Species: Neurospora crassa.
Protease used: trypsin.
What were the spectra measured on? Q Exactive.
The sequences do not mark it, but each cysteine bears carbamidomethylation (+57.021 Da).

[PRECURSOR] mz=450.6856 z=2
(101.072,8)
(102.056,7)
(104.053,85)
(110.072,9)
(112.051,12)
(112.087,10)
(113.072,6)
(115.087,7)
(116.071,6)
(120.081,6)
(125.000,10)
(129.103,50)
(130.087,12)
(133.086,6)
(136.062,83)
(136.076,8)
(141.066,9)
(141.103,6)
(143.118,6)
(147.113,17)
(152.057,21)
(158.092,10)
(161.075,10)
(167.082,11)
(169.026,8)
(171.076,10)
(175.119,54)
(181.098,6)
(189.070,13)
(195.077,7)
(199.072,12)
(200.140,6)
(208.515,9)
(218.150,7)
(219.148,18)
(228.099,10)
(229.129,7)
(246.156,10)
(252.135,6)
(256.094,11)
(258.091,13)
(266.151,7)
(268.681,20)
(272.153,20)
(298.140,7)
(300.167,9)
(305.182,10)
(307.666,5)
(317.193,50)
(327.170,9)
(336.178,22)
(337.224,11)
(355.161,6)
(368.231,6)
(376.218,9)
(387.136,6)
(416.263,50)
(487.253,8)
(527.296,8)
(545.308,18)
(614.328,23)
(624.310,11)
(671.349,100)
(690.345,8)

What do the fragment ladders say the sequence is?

With a charge of 2+, the precursor at m/z 450.6856 amounts to 899.357 Da as a neutral molecule.

The y-ion series, read from the C-terminus, with a start of 19.018 (water plus a proton):
y1 175.119: +156.101 = R
y2 246.156: +71.037 = A
y3 317.193: +71.037 = A
y4 416.263: +99.070 = V
y5 545.308: +129.045 = E
Intact peptide (MH+) less the final y ion: 355.06 = a gap that this step does not resolve

Partial sequence: [355.06 Da]EVAAR.

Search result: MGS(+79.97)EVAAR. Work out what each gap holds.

355.06 Da is MGS(+79.97), whose residues add up to 355.060.
The whole peptide comes to 899.357 Da, against 899.357 measured.

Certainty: 0.99
Fragment assignments:
y1: 175.119
y2: 246.156
y3: 317.193
y4: 416.263
y5: 545.308
b2: 189.070
y1-NH3: 158.092
y2-NH3: 229.129
y3-NH3: 300.167
y5-H2O: 527.296
y6-H3PO4: 614.328
y6-H3PO4^2: 307.666
y7-H3PO4: 671.349
y7-H3PO4^2: 336.178
b3-H3PO4: 258.091
b4-H3PO4: 387.136
a2: 161.075
immonium E: 102.056
immonium M: 104.053
immonium R-NH3: 112.087